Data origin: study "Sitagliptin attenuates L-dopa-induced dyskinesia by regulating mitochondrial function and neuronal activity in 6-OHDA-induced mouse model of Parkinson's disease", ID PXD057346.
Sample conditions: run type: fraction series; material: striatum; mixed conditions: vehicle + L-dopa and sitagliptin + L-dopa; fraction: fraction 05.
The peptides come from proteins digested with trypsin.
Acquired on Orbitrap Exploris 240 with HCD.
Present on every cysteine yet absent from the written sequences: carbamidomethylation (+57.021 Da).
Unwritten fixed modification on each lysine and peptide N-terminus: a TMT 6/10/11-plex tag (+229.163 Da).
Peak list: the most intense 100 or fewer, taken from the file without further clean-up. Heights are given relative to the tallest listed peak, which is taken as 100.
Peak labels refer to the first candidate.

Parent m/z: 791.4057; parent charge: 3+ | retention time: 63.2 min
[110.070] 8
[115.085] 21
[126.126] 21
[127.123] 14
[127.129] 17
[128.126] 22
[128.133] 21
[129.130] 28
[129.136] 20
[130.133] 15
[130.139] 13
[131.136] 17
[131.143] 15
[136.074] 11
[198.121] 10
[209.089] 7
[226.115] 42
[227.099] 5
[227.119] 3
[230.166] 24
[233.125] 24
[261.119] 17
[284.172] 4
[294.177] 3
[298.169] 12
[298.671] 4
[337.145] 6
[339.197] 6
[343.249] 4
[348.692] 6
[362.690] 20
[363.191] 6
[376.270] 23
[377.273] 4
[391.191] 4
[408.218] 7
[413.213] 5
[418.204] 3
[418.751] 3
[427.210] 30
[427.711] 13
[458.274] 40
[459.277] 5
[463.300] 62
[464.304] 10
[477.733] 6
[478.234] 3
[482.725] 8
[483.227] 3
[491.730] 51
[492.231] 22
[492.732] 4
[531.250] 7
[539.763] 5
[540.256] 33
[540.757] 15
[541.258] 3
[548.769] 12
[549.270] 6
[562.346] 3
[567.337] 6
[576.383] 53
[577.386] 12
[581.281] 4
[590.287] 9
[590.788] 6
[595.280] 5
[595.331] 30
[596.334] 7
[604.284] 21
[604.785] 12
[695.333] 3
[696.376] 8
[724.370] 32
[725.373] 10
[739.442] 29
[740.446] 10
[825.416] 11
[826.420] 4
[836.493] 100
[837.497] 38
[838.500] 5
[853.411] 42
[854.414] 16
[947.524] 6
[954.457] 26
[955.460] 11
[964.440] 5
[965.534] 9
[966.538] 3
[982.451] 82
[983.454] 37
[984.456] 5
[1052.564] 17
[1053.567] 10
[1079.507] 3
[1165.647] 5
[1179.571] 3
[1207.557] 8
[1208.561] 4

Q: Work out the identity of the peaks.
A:
ion	m/z
y5	836.49
b6	982.45
y2	463.30
y3	576.38
b6^2+	491.73
b5	853.41
internal PQ	226.12
b2	458.27
y5 13C	837.50
b6 13C	983.45
b7^2+	540.26
b4	724.37
b5^2+	427.21
b3	595.33
y4	739.44
tag reporter	129.13
a6	954.46
tag ion	230.17
internal PY-CO	233.13
y1	376.27
b6^2+ 13C	492.23
tag reporter	128.13
tag reporter	126.13
tag reporter	128.13
b8^2+	604.28
tag reporter	129.14
b4^2+	362.69
tag reporter	127.13
tag reporter	131.14
internal PY	261.12
y7	1052.56
b5 13C	854.41
tag reporter	131.14
b7^2+ 13C	540.76
tag reporter	130.13
tag reporter	127.12
tag reporter	130.14
b5^2+ 13C	427.71
y3 13C	577.39
b3^2+	298.17
b8^2+ 13C	604.79
imm. Y	136.07
a5	825.42
a6 13C	955.46
y2 13C	464.30
y4 13C	740.45
internal PQ-CO	198.12
b4 13C	725.37
y7 13C	1053.57
y6	965.53
b6-H2O^2+	482.73
imm. H	110.07
b8	1207.56
a4	696.38
b3 13C	596.33
internal EP-H2O	209.09
b7-H2O^2+	531.25
a3	567.34
internal PQL	339.20
y6-H2O	947.52
b4^2+ 13C	363.19
b6 13C2	984.46
b2 13C	459.28
y5 13C2	838.50
y8	1165.65
internal EP	227.10
b8-H2O^2+	595.28
b6-H2O	964.44
b8 13C	1208.56
b1	343.25
b6^2+ 13C2	492.73
y1 13C	377.27
b3^2+ 13C	298.67
a5 13C	826.42
b5-H2O^2+	418.20
internal PQ 13C	227.12
y6 13C	966.54
y5^2+	418.75
b6-H2O^2+ 13C	483.23
a8	1179.57
b7^2+ 13C2	541.26
b7	1079.51
b10-H2O^2+	695.33

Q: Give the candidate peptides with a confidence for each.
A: LDHEEEPQLSEPYLSK [very high, 99%]

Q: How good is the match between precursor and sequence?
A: m/z calculated: 791.4177. Resulting error: -15.2 ppm.

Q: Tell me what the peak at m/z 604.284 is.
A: Peak m/z 604.284 -> b8^2+: the first 8 residues (LDHEEEPQ), charge 2+.